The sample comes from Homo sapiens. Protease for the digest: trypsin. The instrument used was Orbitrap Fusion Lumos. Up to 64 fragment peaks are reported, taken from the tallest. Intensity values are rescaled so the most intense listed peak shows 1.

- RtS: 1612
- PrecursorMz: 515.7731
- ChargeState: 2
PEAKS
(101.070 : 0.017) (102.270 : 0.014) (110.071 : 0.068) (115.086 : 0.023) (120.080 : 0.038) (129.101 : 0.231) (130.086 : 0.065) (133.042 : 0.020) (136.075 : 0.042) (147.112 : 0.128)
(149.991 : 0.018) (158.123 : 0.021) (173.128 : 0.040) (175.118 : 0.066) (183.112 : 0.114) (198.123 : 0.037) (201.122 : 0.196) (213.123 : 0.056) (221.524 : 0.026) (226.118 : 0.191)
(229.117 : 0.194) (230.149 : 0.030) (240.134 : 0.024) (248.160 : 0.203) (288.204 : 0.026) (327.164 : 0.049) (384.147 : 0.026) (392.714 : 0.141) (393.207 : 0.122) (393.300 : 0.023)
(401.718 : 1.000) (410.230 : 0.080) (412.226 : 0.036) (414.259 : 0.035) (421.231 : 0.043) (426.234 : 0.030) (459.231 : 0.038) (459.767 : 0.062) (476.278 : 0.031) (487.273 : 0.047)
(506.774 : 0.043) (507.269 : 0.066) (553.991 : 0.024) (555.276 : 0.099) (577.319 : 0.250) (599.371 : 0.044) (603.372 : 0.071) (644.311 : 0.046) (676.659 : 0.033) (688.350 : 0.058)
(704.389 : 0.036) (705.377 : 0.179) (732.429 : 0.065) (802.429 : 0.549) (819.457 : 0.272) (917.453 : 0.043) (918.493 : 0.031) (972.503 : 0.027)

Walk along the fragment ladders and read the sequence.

For precursor m/z 515.7731 and charge 2+: neutral mass 1029.532 Da.

Take water plus a proton (19.018) as the start and read the y series from the C-terminus:
y1 147.112: +128.094 = K
y2 248.160: +101.048 = T
y? 577.319: +329.159 = residues left unassigned
y? 705.377: +128.058 = Q
y? 802.429: +97.052 = P
y? 917.453: +115.024 = D
The gap from the last y ion to the whole peptide (MH+) is 113.09, which corresponds to L/I

b series, read from the N-terminus, beginning at a proton (1.007):
b2 229.117: +228.110 = possibly D + L/I, or E + V, or M + P
b? 555.276: +326.159 = residues left unassigned

Across the two ladders, b 555.276 to the complement of y 577.319: 101.05 = T
Across the two ladders, b 555.276 to the complement of y 248.160: 228.11 = possibly D + L/I, or E + V, or M + P

Partial sequence: LDPQT<228.11>TK. L stands for leucine or isoleucine, which have the same mass.

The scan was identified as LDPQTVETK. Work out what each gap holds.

VE weighs 228.111, for the gap of 228.11.
Calculated mass 1029.534 Da; observed 1029.532 Da.

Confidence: 99%
Peak annotations: 101.070 = immonium Q, 129.101 = y1-H2O, 130.086 = y1-NH3, 147.112 = y1, 198.123 = internal PQ-CO, 201.122 = a2, 226.118 = internal PQ, 229.117 = b2, 230.149 = y2-H2O, 248.160 = y2, 327.164 = internal PQT, 392.714 = y7-H2O^2+, 393.207 = y7-NH3^2+, 401.718 = y7^2+, 426.234 = internal PQTV, 459.231 = y8^2+, 555.276 = b5, 577.319 = y5, 688.350 = y6-NH3, 705.377 = y6, 802.429 = y7, 917.453 = y8